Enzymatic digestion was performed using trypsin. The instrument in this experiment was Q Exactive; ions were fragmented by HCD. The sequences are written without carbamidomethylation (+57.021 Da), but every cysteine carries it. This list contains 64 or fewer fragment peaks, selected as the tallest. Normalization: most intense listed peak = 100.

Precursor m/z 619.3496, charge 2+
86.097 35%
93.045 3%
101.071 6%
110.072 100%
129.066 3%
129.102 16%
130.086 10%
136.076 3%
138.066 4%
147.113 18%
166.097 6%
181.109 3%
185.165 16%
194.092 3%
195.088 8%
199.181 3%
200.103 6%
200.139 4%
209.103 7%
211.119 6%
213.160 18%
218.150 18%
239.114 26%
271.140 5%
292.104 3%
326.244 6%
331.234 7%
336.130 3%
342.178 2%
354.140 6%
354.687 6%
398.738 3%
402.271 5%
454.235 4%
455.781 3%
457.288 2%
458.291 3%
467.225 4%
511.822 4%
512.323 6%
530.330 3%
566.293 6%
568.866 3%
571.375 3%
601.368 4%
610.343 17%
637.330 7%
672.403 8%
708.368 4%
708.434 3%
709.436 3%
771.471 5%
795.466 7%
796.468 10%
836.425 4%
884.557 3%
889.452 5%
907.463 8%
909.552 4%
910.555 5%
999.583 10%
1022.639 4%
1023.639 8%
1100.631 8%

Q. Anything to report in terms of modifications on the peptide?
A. None.

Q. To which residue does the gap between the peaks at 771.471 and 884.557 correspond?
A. Gap 113.086: leucine or isoleucine (L/I), residue mass 113.084.

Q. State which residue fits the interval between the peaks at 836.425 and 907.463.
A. The separation is 71.038, consistent with alanine (A) at residue mass 71.037.

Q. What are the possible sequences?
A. HTDLVAAQALAK
Confidence: secure
Alternatives: none found

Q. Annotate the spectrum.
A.
- imm. L/I, 86.097
- imm. Q, 101.071
- imm. H, 110.072
- y1-H2O, 129.102
- y1-NH3, 130.086
- y1, 147.113
- internal LV-CO, 185.165
- internal AQ, 200.103
- y2-H2O, 200.139
- a2, 211.119
- internal LV, 213.160
- y2, 218.150
- b2, 239.114
- internal AAQ, 271.140
- y3, 331.234
- b3-H2O, 336.130
- internal AAQA, 342.178
- b3, 354.140
- b7++, 354.687
- y4, 402.271
- b9++, 454.235
- b4, 467.225
- y5, 530.330
- b5, 566.293
- y6, 601.368
- p-H2O++, 610.343
- b6, 637.330
- y7, 672.403
- b7, 708.368
- y8, 771.471
- b8, 836.425
- y9, 884.557
- b9-H2O, 889.452
- b9, 907.463
- y10, 999.583
- y11, 1100.631